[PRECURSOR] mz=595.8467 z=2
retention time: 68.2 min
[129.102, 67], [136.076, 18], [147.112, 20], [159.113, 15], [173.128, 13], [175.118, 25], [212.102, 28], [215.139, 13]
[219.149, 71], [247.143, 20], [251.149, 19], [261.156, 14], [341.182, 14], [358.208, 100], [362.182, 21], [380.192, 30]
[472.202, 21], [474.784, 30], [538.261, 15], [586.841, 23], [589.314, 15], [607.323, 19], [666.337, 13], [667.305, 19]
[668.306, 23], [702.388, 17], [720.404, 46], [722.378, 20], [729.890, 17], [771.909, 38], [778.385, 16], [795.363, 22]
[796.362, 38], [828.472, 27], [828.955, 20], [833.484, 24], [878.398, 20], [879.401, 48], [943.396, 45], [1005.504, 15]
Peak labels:
358.208 y3
129.102 y1-H2O
720.404 b6
474.784 y8++
380.192 b3
833.484 b7
586.841 prec-H2O++
362.182 b3-H2O
147.112 y1
607.323 b5
702.388 b6-H2O
589.314 b5-H2O
261.156 y2
341.182 y3-NH3
215.139 a2
Sequences that fit:
1) ELHINIIPNK: low, 50%
2) ELHINLIPNK: low, 50%
Precursor neutral mass: 1189.679 Da

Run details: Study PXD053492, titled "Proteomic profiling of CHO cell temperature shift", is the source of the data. Sample: Cricetulus griseus. Peptides were produced with trypsin as the protease. The measurements used Orbitrap Eclipse as the mass spectrometer and HCD for fragmentation.